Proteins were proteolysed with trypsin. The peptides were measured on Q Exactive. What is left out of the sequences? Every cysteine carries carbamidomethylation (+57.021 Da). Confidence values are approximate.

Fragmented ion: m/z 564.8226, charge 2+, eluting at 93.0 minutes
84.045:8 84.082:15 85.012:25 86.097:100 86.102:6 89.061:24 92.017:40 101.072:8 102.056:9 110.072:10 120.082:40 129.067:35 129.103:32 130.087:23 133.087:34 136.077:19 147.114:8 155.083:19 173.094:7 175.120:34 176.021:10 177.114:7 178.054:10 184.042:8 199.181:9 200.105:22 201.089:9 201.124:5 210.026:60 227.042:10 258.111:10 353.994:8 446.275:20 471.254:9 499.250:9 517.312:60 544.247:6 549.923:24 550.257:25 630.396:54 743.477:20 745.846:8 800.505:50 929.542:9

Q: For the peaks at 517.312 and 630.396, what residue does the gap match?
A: The spacing comes out at 113.084. That corresponds to leucine or isoleucine (L/I), residue mass 113.084.

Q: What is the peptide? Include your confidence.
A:
1. AGAEGLIASLAR, near certain

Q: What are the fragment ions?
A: 84.05 imm E-H2O, 86.10 imm L/I, 101.07 a2, 102.06 imm E, 129.07 b2, 173.09 int. AE-CO, 175.12 y1, 200.11 b3, 201.09 int. AE, 201.12 int. SL, 258.11 int. GAE, 446.28 y4, 499.25 b6, 517.31 y5, 630.40 y6, 743.48 y7, 800.51 y8, 929.54 y9

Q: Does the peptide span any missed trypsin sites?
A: Missed cleavages: none.